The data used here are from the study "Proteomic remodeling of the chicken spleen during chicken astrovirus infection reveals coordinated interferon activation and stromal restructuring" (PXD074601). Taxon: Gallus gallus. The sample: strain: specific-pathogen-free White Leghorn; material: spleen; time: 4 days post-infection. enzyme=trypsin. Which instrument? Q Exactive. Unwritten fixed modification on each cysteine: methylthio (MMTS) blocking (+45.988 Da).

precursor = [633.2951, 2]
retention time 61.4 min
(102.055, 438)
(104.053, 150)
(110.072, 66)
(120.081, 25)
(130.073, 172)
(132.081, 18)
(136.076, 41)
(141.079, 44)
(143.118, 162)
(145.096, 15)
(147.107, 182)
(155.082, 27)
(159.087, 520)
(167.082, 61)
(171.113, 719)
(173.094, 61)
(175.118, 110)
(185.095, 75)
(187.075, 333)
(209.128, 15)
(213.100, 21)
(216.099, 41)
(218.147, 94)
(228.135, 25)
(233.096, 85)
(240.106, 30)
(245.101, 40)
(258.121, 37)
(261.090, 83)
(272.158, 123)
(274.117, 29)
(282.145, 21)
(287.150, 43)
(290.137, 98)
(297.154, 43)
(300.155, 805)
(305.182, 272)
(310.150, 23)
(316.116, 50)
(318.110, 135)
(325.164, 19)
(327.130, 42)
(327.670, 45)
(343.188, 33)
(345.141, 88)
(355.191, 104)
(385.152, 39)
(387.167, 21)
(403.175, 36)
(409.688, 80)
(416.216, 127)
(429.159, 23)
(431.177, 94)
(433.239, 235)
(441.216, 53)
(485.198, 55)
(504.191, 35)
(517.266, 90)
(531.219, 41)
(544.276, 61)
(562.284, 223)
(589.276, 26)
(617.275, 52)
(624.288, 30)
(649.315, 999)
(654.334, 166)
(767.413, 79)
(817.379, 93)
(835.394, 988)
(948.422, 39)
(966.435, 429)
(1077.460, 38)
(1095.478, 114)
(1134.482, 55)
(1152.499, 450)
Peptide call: LGEMWSEQSAK
Confidence: 0.99
Could also be: none close
Mods: none; Molecular formula: C54H84N14O19S; Calculated mass: 1264.5758 Da; Mass error: -0.1 ppm; Source protein: High mobility group protein B2 (HMGB2, F1NPU8); Species: Gallus gallus; Measured neutral mass: 1264.576 Da
Fragment annotation: y6 (649.315) | y7 (835.394) | b3 (300.155) | b2 (171.113) | y10 (1152.499) | imm E (102.055) | y8 (966.435) | y3 (305.182) | y4 (433.239) | y5 (562.284) | a2 (143.118) | imm M (104.053) | int GEM (318.110) | y4-NH3 (416.216) | a3 (272.158) | y9 (1095.478) | y2 (218.147) | y7-H2O (817.379) | int SEQ (345.141) | int EM-CO (233.096) | int EM (261.090) | y7-NH3++ (409.688) | y5-H2O (544.276) | y10-H2O (1134.482) | b5 (617.275) | int SEQ-H2O (327.130) | int WSEQ (531.219) | int QS (216.099) | y8-H2O (948.422) | y9-H2O (1077.460) | int GEMW (504.191) | parent-H2O++ (624.288) | int WS (274.117) | a5 (589.276) | b3-H2O (282.145) | y6++ (325.164)